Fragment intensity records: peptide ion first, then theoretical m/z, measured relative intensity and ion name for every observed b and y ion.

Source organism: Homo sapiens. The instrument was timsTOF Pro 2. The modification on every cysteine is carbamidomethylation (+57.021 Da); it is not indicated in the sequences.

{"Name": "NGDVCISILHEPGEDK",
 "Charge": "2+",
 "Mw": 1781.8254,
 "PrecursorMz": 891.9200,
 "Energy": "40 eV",
 "mz_values": [287.10, 386.17, 391.18, 448.20, 545.26, 546.20, 659.28, 674.30, 746.31, 811.36, 859.40, 924.44, 972.48, 1124.56, 1238.58],
 "intensity_values": [923, 999, 848, 754, 773, 811, 679, 942, 754, 509, 565, 754, 848, 452, 396],
 "ion": ["b_3", "b_4", "y_3", "y_4", "y_5", "b_5", "b_6", "y_6", "b_7", "y_7", "b_8", "y_8", "b_9", "y_10", "b_11"]}

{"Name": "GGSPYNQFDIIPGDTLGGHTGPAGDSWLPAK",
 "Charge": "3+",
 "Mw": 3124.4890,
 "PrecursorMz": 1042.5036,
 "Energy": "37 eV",
 "mz_values": [315.20, 428.29, 576.24, 614.37, 851.37, 967.47, 1024.02, 1042.99, 1079.48, 1138.07, 1192.56, 1211.61, 1332.66, 1346.64, 1349.61],
 "intensity_values": [643, 745, 491, 186, 372, 813, 948, 999, 339, 643, 339, 914, 728, 169, 186],
 "ion": ["y_3", "y_4", "b_6", "y_5", "b_8", "y_20++", "y_21++", "b_21++", "b_10", "y_23++", "b_11", "y_24++", "y_26++", "b_13", "b_27++"]}

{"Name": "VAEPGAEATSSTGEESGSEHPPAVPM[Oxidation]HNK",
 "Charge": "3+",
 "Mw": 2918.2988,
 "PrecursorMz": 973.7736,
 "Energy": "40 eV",
 "mz_values": [454.23, 455.23, 525.27, 642.30, 654.31, 708.84, 960.43, 1000.46, 1097.99, 1133.51, 1198.03, 1233.55],
 "intensity_values": [489, 234, 680, 808, 255, 553, 213, 489, 999, 701, 765, 638],
 "ion": ["b_5", "y_8++", "b_6", "y_5", "b_7", "y_13++", "y_18++", "b_11", "y_21++", "y_22++", "y_23++", "y_24++"]}